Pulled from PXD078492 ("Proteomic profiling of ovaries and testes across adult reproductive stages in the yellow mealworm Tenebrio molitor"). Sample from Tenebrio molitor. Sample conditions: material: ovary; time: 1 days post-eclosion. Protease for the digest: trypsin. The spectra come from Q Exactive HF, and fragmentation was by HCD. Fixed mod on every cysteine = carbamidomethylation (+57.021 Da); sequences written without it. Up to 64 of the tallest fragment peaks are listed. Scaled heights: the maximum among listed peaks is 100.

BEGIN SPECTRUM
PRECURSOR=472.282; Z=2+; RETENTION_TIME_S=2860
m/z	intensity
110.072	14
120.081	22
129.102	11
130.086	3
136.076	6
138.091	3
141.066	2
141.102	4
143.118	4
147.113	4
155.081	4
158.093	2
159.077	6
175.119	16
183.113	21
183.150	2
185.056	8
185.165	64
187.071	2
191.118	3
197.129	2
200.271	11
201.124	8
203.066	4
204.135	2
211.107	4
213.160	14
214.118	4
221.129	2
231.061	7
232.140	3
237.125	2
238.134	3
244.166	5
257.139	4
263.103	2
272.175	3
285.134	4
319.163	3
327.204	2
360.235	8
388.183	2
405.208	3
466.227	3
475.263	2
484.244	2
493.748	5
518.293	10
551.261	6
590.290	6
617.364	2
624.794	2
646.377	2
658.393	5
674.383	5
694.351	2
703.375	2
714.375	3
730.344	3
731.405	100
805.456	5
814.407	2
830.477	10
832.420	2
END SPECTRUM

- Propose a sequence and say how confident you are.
  LVGGVLTER
Probability: 99%

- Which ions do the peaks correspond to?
  y1-NH3+ = 158.093, y1+ = 175.119, a2+ = 185.165, b2+ = 213.160, internal VGG = 214.118, b4+ = 327.204, y3-NH3+ = 388.183, y3+ = 405.208, y4+ = 518.293, y5+ = 617.364, y6+ = 674.383, y7-NH3+ = 714.375, y7+ = 731.405, y8+ = 830.477